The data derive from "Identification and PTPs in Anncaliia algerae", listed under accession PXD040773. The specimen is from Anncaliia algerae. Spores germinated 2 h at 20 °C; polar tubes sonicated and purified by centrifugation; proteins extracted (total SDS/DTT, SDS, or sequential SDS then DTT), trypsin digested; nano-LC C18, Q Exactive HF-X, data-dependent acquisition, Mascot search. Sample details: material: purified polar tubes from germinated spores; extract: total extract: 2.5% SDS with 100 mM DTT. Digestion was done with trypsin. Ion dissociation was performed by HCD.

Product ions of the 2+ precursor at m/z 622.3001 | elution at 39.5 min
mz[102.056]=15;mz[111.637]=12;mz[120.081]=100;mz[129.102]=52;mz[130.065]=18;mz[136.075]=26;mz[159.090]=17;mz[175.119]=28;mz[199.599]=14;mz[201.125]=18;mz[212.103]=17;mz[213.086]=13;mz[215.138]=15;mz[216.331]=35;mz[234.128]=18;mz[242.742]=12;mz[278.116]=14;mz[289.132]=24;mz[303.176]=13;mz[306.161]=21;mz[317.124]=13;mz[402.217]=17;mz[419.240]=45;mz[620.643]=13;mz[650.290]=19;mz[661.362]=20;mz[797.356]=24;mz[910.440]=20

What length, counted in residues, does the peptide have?
9 amino acid residues.

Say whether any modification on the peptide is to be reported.
Nope.

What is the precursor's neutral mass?
Evaluating 2 × (m/z − 1.00728) gives 1242.586 Da.

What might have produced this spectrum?
WFLFSMEQR, confident

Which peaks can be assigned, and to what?
175.119: y_1
303.176: y_2
650.290: y_5
797.356: y_6
910.440: y_7
306.161: a_2
419.240: a_3
102.056: Imm-E
120.081: Imm-F
159.090: Imm-W

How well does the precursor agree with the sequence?
With a calculated m/z of 622.3001, the error comes to +0.1 ppm.